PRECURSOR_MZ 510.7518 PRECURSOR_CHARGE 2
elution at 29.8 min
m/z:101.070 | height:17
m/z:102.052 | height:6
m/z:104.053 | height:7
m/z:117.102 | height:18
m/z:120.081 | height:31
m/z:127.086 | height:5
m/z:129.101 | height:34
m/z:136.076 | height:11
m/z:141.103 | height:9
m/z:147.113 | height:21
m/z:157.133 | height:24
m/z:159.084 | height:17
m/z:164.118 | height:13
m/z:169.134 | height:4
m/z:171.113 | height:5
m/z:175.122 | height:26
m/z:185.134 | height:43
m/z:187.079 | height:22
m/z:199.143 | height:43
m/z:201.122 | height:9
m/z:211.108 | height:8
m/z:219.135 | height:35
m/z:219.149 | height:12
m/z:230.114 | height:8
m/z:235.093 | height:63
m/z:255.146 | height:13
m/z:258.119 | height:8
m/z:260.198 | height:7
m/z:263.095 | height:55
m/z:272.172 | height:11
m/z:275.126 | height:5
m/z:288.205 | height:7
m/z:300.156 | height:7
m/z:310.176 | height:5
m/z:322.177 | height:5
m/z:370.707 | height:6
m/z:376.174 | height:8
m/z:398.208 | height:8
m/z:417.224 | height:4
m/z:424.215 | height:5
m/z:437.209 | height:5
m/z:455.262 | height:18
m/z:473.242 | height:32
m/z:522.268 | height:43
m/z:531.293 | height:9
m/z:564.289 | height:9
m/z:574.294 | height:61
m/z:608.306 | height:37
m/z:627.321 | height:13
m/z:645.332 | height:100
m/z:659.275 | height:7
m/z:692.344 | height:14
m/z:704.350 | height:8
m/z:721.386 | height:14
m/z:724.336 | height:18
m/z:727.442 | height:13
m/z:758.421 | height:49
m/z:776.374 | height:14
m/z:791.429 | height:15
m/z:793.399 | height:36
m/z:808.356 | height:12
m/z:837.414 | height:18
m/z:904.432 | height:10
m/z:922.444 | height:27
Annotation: y1 +R at 175.122, y2 +P at 272.172, y5 +GGS at 473.242, y6 +T at 574.294, y7 +A at 645.332, y8 +I at 758.421, b3 +C(+45.99)LI at 376.174, y2-NH3 at 255.146, y4-H2O at 398.208, y7-H2O at 627.321, y8-H2O(2+) at 370.707, a2 at 235.093, int(ATG) at 230.114
Sequence: C(+45.99)LIATGGSPR (prob. 99%)
Chemical formula: C41H73N13O13S2 | Theoretical neutral mass: 1019.4892 Da | Error: -0.2 ppm | Precursor neutral mass: 1019.489 Da

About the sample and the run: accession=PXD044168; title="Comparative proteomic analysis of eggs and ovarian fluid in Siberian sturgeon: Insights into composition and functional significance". This one is from Acipenser baerii. The protease here was trypsin. Mass spectrometer: Orbitrap Exploris 480.